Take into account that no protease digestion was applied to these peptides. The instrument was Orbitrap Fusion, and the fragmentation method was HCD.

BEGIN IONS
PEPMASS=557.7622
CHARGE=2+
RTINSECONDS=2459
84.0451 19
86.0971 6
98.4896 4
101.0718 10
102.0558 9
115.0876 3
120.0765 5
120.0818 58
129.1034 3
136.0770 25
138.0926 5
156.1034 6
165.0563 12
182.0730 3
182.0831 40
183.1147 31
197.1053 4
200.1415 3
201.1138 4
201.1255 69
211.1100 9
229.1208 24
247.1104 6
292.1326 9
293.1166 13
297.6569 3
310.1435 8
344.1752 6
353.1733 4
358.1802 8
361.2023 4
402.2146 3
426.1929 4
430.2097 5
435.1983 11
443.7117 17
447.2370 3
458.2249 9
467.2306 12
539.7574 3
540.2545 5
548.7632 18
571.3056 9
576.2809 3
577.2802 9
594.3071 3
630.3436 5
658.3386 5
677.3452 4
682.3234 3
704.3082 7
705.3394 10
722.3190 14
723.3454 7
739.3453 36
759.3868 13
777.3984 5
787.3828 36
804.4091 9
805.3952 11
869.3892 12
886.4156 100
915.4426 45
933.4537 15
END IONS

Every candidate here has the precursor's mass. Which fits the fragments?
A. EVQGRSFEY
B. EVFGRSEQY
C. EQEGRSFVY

EVFGRSEQY, choice B.

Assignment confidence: confident
Peak assignments: 886.42 -> y7, 201.13 -> a2, 120.08 -> immonium F, 915.44 -> b8-H2O, 182.08 -> y1, 787.38 -> b7-H2O, 739.35 -> y6, 136.08 -> immonium Y, 229.12 -> b2, 84.05 -> immonium E-H2O, 548.76 -> p-H2O 2+, 443.71 -> y7 2+, 933.45 -> b8, 722.32 -> y6-NH3, 293.12 -> y2-NH3, 467.23 -> b8 2+, 869.39 -> y7-NH3, 435.20 -> y7-NH3 2+, 805.40 -> b7, 101.07 -> immonium Q, 571.31 -> b5-H2O, 102.06 -> a1, 211.11 -> b2-H2O, 458.22 -> b8-H2O 2+, 292.13 -> y2-H2O, 310.14 -> y2, 358.18 -> b3-H2O, 430.21 -> GRSE internal, 777.40 -> a7, 658.34 -> b6-H2O, 361.20 -> FGR internal, 682.32 -> y5